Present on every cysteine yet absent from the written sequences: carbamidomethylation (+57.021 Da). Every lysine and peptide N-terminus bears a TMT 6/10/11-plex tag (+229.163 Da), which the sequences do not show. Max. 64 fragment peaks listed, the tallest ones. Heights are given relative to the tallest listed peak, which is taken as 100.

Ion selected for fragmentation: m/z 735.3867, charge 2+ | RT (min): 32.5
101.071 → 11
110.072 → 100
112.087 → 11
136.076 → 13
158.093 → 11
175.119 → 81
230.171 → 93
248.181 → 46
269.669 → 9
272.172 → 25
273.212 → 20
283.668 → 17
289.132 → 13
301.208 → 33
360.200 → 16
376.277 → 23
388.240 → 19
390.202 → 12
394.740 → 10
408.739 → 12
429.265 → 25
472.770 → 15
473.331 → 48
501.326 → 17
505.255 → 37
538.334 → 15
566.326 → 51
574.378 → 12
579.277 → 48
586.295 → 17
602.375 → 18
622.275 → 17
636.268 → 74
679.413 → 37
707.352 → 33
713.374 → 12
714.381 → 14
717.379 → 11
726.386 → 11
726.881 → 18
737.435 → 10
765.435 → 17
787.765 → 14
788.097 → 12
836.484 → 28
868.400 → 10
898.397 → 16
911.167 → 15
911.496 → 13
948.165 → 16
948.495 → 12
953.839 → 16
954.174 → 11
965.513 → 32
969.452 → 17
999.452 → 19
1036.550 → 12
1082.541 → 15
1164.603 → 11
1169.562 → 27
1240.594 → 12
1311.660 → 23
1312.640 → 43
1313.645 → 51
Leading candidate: ASLTYAEAQMR (confident, 99%)
Modifications: only the fixed ones
Monoisotopic mass: 1468.7547 Da
Intensity explained: 41%
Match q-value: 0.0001
From protein: DIS3 homolog, exosome endoribonuclease and 3'-5' exoribonuclease (Dis3, F7EPZ4)
Observed mass: 1468.759 Da
Fragment assignments:
mz,ion
230.17,tag ion
175.12,y1+
473.33,a3+
505.26,y4+
301.21,b1+
965.51,b7+
836.48,b6+
1169.56,y10+
273.21,a1+
388.24,b2+
602.38,b4+
726.88,prec-NH3++
969.45,y8+
765.44,b5+
501.33,b3+
1082.54,y9+
289.13,y2-NH3+
136.08,imm Y
574.38,a4+
1036.55,b8+
726.39,prec-H2O++
1164.60,b9+
101.07,imm Q
158.09,y1-NH3+
112.09,imm R-NH3
868.40,y7+

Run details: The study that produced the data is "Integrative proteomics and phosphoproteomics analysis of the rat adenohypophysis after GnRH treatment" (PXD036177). In terms of species, the sample is from Rattus norvegicus. Experimental condition: material: adenohypophysis; multiplexed conditions: negative control and GnRH (gonadorelin) treated. For digestion, trypsin was used. Peptides were fragmented with HCD and the spectra were recorded on Q Exactive HF.